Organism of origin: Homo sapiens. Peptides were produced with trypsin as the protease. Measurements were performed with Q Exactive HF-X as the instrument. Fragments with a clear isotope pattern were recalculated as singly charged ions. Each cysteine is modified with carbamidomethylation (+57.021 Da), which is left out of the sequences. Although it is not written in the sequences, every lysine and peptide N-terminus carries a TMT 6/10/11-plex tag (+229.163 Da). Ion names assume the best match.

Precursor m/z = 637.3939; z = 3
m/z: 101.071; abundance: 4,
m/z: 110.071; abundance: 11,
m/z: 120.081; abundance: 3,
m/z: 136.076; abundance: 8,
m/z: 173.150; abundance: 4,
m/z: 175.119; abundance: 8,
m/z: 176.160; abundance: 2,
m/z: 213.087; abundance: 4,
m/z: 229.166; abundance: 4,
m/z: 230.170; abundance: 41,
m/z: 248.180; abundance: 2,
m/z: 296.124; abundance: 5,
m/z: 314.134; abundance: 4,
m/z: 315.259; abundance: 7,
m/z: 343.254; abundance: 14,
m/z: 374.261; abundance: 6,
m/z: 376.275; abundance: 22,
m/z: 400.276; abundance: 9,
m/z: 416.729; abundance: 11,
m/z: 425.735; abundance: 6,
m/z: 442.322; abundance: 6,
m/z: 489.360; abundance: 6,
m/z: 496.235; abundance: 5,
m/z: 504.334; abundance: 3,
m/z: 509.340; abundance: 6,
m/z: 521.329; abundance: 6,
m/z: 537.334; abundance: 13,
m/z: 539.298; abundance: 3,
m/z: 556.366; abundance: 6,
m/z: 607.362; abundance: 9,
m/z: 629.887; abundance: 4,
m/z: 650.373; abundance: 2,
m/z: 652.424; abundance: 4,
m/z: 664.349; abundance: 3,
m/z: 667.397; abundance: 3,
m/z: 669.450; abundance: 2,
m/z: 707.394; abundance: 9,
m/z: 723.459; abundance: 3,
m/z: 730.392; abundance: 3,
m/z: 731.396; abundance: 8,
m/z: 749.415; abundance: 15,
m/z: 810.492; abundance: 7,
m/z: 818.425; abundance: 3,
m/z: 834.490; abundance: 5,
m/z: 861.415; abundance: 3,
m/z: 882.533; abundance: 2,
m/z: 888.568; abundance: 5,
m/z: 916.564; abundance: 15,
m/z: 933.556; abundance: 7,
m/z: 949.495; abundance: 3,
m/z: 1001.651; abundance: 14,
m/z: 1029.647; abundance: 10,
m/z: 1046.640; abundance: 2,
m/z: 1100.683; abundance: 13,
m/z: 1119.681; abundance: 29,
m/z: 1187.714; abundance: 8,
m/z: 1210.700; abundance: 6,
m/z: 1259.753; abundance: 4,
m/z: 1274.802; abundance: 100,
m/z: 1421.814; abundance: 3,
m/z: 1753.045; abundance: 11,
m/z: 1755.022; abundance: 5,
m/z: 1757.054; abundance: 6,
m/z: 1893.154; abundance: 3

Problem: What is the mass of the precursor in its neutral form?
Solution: Subtract 1.00728 from the m/z and multiply the result by 3: 1909.160 Da.

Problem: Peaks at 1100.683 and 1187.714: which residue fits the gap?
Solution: Between the peaks lies a gap of 87.031, matching serine (S), for which the residue mass is 87.032.

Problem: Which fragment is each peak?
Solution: 376.275 [y1]; 489.360 [y2]; 652.424 [y3]; 723.459 [y4]; 810.492 [y5]; 916.564 [b4]; 1029.647 [b5]; 1100.683 [b6]; 1187.714 [b7]; 1421.814 [b9]; 888.568 [a4]; 1001.651 [a5]; 136.076 [imm(Y)]; 230.170 [cleaved tag]

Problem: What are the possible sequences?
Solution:
1. TKNNLASAYLK - 0.99

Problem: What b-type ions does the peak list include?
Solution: b4, b5, b6, b7 and b9.

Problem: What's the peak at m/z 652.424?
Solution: That peak, m/z 652.424, is y3: the last 3 residues (YLK), charge 1+.

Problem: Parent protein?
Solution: Kinesin light chain 3 (KLC3, Q6P597), residues 377 to 387.